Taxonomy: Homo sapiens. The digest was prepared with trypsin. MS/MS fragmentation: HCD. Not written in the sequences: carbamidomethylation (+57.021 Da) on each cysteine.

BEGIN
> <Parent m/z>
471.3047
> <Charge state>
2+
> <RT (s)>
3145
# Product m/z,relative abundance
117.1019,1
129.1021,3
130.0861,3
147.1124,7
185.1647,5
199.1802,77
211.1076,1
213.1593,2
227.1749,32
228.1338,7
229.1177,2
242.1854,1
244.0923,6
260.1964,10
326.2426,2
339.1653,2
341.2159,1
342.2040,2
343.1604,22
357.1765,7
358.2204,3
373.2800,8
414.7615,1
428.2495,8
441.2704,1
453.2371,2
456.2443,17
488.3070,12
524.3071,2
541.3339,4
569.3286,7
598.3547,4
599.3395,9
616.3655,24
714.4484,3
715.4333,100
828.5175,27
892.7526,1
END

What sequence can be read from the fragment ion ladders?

A neutral mass of 940.595 Da follows from the precursor at m/z 471.3047 with charge 2+.

The y series is read from the C-terminus and starts from water plus a proton (19.018):
y1 147.1124: +128.0946 = K
y2 260.1964: +113.0840 = L/I
y3 373.2800: +113.0836 = L/I
y4 488.3070: +115.0270 = maybe D
y5 616.3655: +128.0585 = Q
y6 715.4333: +99.0678 = V
y7 828.5175: +113.0842 = L/I
The whole peptide (MH+) lies 113.08 above the last y ion, matching L/I

Reading the b ions from the N-terminus, with a proton (1.007) as the start:
b2 227.1749: +226.1676 = maybe L/I + L/I
b3 326.2426: +99.0677 = V
b5 569.3286: +243.0860 = maybe D + Q, or E + N, or G + W; order not shown
Beyond the last b ion, up to the whole peptide (MH+, less water): 354.26 = a gap (residues unknown)

Reading, N- to C-terminus: LLVQ(115.0270 Da)LLK (unresolved stretches are given as masses). Each L may be isoleucine.

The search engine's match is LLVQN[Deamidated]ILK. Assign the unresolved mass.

115.0270 = N[Deamidated] (calculated 115.027)
The peptide's calculated mass is 940.596 Da.

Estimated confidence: secure
Fragment assignments: 129.1021 is y1-H2O; 130.0861 is y1-NH3; 147.1124 is y1; 185.1647 is int. LV-CO; 199.1802 is a2; 213.1593 is int. LV; 227.1749 is b2; 228.1338 is int. VQ; 229.1177 is int. N[Deamidated]I; 242.1854 is y2-H2O; 244.0923 is int. QN[Deamidated]; 260.1964 is y2; 326.2426 is b3; 341.2159 is int. LVQ; 342.2040 is int. N[Deamidated]IL; 343.1604 is int. VQN[Deamidated]; 357.1765 is int. QN[Deamidated]I; 358.2204 is y6++; 373.2800 is y3; 414.7615 is y7++; 456.2443 is int. LVQN[Deamidated]; 488.3070 is y4; 541.3339 is a5; 569.3286 is b5; 599.3395 is y5-NH3; 616.3655 is y5; 715.4333 is y6; 828.5175 is y7